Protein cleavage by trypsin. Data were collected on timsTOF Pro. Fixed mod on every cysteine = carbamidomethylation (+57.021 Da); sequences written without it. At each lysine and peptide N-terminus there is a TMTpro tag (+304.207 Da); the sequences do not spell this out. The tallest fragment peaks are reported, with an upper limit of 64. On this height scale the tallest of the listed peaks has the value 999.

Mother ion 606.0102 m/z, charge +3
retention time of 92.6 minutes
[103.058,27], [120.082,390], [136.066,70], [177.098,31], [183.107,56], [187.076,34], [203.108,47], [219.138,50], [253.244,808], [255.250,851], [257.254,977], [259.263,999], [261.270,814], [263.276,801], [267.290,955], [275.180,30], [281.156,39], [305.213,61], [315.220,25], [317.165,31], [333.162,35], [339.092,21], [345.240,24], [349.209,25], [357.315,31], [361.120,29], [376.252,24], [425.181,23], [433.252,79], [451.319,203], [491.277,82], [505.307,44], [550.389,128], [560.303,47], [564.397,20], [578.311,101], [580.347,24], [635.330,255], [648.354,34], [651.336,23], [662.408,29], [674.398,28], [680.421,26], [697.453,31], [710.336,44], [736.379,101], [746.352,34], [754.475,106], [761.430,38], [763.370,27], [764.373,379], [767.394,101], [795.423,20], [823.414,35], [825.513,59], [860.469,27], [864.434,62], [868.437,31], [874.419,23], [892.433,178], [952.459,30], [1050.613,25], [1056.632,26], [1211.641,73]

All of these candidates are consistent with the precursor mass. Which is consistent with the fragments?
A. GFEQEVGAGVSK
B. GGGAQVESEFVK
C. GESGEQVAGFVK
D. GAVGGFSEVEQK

C (GESGEQVAGFVK).

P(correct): 0.99
Fragment ions: 451.32 -> y1, 550.39 -> y2, 697.45 -> y3, 754.48 -> y4, 825.51 -> y5, 491.28 -> b2, 578.31 -> b3, 635.33 -> b4, 764.37 -> b5, 892.43 -> b6, 560.30 -> b3-18, 874.42 -> b6-18, 736.38 -> a5, 864.43 -> a6, 120.08 -> F immonium, 305.21 -> cleaved tag